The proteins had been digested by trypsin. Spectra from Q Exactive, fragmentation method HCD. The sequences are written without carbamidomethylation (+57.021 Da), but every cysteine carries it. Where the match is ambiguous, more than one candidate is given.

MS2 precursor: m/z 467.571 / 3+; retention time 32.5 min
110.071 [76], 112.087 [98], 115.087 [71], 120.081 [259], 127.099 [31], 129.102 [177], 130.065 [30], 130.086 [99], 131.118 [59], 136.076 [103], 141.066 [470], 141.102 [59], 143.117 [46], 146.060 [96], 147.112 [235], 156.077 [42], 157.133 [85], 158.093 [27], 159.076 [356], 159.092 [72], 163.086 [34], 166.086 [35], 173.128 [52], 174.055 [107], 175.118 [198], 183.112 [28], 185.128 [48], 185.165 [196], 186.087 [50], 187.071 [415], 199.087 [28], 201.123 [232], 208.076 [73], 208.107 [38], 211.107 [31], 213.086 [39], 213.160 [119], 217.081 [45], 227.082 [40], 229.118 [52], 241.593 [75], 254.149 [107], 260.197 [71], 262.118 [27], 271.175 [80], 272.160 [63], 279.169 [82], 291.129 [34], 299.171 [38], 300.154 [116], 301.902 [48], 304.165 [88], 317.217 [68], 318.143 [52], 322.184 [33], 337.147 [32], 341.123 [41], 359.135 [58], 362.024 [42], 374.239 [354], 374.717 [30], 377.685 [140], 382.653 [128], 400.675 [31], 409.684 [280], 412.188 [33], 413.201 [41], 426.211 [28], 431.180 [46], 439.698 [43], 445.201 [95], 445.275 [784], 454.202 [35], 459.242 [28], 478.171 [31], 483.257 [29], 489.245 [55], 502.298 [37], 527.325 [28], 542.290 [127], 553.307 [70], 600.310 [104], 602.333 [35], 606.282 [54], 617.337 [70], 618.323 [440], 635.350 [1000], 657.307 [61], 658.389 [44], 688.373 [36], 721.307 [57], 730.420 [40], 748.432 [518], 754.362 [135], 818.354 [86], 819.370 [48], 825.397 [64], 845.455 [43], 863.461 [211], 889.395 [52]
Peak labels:
* 110.07 = immonium H
* 112.09 = immonium R-NH3
* 120.08 = immonium F
* 158.09 = y1-NH3
* 159.08 = a2
* 175.12 = y1
* 187.07 = b2
* 272.16 = a3
* 300.15 = b3
* 322.18 = y2
* 377.69 = y6-CH4SO^2
* 400.68 = y6-H2O^2
* 409.68 = y6^2
* 413.20 = y7-CH4SO^2
* 445.20 = y7^2
* 459.24 = y3
* 606.28 = y4
* 657.31 = y5-CH4SO
* 721.31 = y5
* 754.36 = y6-CH4SO
* 818.35 = y6
* 825.40 = y7-CH4SO
* 889.40 = y7
Candidate: ADIVIAPDM[Oxidation]HFR (confidence 99%)
Modifications: oxidation on M9
Elemental formula: C62H97N17O18S
Share of listed intensity explained: 25%
Backbone bonds with an ion: 9 of 11
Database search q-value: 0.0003